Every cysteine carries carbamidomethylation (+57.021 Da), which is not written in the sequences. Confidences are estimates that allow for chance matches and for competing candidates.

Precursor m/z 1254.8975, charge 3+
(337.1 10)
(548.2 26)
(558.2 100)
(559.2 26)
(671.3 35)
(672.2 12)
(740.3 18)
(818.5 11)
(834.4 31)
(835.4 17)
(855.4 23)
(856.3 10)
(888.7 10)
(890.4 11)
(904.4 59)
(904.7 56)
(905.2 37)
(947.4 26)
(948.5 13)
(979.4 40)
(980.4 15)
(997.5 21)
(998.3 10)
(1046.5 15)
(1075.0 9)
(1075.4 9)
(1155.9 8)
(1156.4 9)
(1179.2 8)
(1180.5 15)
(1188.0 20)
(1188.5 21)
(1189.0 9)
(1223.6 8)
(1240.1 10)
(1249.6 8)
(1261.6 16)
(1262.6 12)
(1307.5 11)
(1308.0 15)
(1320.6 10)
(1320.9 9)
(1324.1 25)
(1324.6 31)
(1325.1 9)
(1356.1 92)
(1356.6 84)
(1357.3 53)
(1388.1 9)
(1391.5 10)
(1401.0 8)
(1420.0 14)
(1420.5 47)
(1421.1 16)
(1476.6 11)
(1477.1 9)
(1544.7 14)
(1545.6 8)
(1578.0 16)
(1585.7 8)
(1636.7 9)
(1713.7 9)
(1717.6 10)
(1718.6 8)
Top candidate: QGM[+15.9949]SHGELSSEAYNQVWEECYSQVLYLPAQSR
Estimated probability: 0.90
Mods: oxidation on M3
Formula: C162H240N44O56S2
Calculated mass: 3761.6726 Da
Precursor error: -0.5 ppm
Intensity explained: 24%
Residues whose order the peaks leave open: Q1-Q15, V16-E18, E19-Y21, S22-Q23, P28-R32
Ion assignments:
(337.1 10) ?
(548.2 26) ?
(558.2 100) y5
(559.2 26) y5 isotope
(671.3 35) y6
(672.2 12) y6 isotope
(740.3 18) ?
(818.5 11) b15++
(834.4 31) y7
(835.4 17) y7 isotope
(855.4 23) ?
(856.3 10) ?
(888.7 10) ?
(890.4 11) ?
(904.4 59) ?
(904.7 56) ?
(905.2 37) ?
(947.4 26) y8
(948.5 13) y8 isotope
(979.4 40) ?
(980.4 15) ?
(997.5 21) ?
(998.3 10) ?
(1046.5 15) y9
(1075.0 9) ?
(1075.4 9) ?
(1155.9 8) ?
(1156.4 9) ?
(1179.2 8) ?
(1180.5 15) ?
(1188.0 20) ?
(1188.5 21) ?
(1189.0 9) ?
(1223.6 8) ?
(1240.1 10) ?
(1249.6 8) ?
(1261.6 16) y11
(1262.6 12) y11 isotope
(1307.5 11) ?
(1308.0 15) ?
(1320.6 10) ?
(1320.9 9) ?
(1324.1 25) ?
(1324.6 31) ?
(1325.1 9) ?
(1356.1 92) ?
(1356.6 84) ?
(1357.3 53) ?
(1388.1 9) ?
(1391.5 10) ?
(1401.0 8) ?
(1420.0 14) ?
(1420.5 47) ?
(1421.1 16) ?
(1476.6 11) ?
(1477.1 9) ?
(1544.7 14) ?
(1545.6 8) ?
(1578.0 16) ?
(1585.7 8) ?
(1636.7 9) ?
(1713.7 9) y14
(1717.6 10) ?
(1718.6 8) ?

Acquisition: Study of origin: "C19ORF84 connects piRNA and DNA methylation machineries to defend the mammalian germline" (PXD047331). Sample from Mus musculus. Digestion was done with trypsin. Data were collected with HCD fragmentation on Orbitrap Fusion Lumos. Fragment tolerance: 0.5 m/z.